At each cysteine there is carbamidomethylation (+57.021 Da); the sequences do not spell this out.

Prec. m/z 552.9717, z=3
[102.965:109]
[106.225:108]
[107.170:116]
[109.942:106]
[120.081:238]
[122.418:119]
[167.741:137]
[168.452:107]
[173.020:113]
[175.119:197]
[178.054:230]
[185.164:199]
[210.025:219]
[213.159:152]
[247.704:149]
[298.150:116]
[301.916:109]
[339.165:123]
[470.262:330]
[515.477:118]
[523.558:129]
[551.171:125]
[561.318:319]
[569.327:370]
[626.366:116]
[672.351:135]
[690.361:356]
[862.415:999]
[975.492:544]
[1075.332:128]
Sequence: VIEQVLIGDECLIR
Match confidence: confident
Alternatives: n/a
Mods: only the fixed ones
Formula: C72H125N19O23S
Mass error: +1.0 ppm
Bond coverage: 8 of 13
Neutral mass: 1655.893 Da
What each peak is: 175.12 y1, 561.32 y4, 690.36 y5, 862.42 y7, 975.49 y8, 213.16 b2, 470.26 b4, 569.33 b5, 672.35 y5-H2O, 185.16 a2

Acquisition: Cleavage enzyme: trypsin. Acquired on Q Exactive with HCD.